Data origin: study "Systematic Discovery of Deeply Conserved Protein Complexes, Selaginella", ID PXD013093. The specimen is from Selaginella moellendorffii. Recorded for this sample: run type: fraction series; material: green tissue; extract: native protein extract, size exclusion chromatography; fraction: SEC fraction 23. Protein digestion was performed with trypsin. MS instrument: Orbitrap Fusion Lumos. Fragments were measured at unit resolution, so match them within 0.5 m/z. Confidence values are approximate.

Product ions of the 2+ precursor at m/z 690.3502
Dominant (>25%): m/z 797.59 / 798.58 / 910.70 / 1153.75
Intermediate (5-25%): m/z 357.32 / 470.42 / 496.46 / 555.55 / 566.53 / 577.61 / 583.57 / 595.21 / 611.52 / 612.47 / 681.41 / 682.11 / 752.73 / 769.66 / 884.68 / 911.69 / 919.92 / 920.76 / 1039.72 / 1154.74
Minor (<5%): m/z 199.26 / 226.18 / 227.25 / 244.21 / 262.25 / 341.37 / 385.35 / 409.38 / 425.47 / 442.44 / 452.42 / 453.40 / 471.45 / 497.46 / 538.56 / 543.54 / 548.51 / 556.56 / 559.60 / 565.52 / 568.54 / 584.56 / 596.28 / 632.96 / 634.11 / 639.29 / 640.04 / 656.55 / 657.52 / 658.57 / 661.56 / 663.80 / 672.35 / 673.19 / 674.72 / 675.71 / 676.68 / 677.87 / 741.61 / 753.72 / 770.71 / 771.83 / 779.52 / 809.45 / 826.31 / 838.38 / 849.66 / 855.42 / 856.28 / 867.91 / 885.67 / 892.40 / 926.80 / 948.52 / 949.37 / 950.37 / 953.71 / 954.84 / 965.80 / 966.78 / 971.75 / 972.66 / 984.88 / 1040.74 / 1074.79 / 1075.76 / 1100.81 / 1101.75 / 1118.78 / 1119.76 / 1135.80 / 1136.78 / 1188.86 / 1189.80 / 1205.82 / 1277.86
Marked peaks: y3 = 409.38; y4 = 496.46; y5 = 611.52; y6 = 797.59; y7 = 910.70; y8 = 1039.72; y9 = 1153.75; y9(2+) = 577.61; y10(2+) = 634.11; b2 = 227.25; b3 = 341.37; b4 = 470.42; b5 = 583.57; b6 = 769.66; b7 = 884.68; b8 = 971.75; b9 = 1118.78; y6-H2O = 779.52; y9-NH3 = 1136.78; b4-NH3 = 453.40; b5-H2O = 565.52; b5-NH3 = 566.53; a5 = 555.55; b4 isotope = 471.45; y4 isotope = 497.46; b5 isotope = 584.56; y5 isotope = 612.47; b6 isotope = 770.71; y6 isotope = 798.58; b7 isotope = 885.67; y7 isotope = 911.69; b8 isotope = 972.66; y8 isotope = 1040.74; b9 isotope = 1119.76; y9 isotope = 1154.74
Top hit: LINEIWDSFSR
Posterior probability: 0.99
Chemical formula: C63H94N16O19
Theoretical neutral mass: 1378.6881 Da
Matched intensity: 73%